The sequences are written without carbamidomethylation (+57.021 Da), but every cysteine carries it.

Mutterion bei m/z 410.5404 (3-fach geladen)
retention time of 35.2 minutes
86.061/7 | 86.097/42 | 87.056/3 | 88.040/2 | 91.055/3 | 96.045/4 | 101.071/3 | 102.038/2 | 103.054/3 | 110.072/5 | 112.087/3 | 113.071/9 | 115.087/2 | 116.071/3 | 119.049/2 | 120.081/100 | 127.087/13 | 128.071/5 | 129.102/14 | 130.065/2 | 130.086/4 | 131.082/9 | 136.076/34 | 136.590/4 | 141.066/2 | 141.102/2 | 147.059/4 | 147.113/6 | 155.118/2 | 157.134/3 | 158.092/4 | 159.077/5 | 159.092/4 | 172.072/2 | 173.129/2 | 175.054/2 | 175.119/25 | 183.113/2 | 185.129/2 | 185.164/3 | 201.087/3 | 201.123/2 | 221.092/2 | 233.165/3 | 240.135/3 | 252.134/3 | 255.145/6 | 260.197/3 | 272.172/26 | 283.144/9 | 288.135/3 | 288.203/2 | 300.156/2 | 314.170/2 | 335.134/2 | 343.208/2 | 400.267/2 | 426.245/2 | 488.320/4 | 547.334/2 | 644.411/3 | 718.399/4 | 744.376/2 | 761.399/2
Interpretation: no peptide assigned

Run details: The protease here was trypsin. The experiment used HCD for fragmentation.